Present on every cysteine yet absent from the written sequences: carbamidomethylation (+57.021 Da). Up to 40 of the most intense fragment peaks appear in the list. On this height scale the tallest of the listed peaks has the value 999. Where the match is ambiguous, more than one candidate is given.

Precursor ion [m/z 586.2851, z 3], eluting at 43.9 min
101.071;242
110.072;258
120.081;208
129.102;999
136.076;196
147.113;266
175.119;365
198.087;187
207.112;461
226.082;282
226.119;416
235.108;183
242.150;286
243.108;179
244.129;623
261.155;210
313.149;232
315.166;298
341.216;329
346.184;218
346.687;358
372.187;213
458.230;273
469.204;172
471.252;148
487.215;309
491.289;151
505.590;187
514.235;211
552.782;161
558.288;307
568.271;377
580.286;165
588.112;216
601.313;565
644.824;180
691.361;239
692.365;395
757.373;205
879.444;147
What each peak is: 175.12 = y(1) +R; 491.29 = y(4) +TSK; 879.44 = y(8); 552.78 = y(10)^2+ +PQ; 601.31 = y(11)^2+ +P; 644.82 = y(12)^2+ +S; 757.37 = y(14)^2+ +PQ; 469.20 = b(4); 226.08 = b(2)-H2O; 101.07 = a(1); 313.15 = a(3); 580.29 = p-H2O^3+
Proposed peptide: QN(deam)PQSPPQDSSVTSKR
How sure: less likely
Could also be: Q(deam)NPQSPPQDSSVTSKR - less likely; QNPQ(deam)SPPQDSSVTSKR - less likely
The doubt is over which residue is modified.
Protein: Protein deacetylase HDAC6 (HDAC6, Q9UBN7); Taxon: Homo sapiens; Precursor neutral mass: 1755.833 Da

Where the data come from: The sample was prepared from Homo sapiens. Conditions of this sample: strain: primary erythroid progenitor (CFU-E) cells; material: whole cell lysate; clinical group: healthy donor; treatment: unstimulated, growth factor deprived; method: label-free LC-MS/MS, Q Exactive. Digestion was done with trypsin. Ions fragmented via HCD.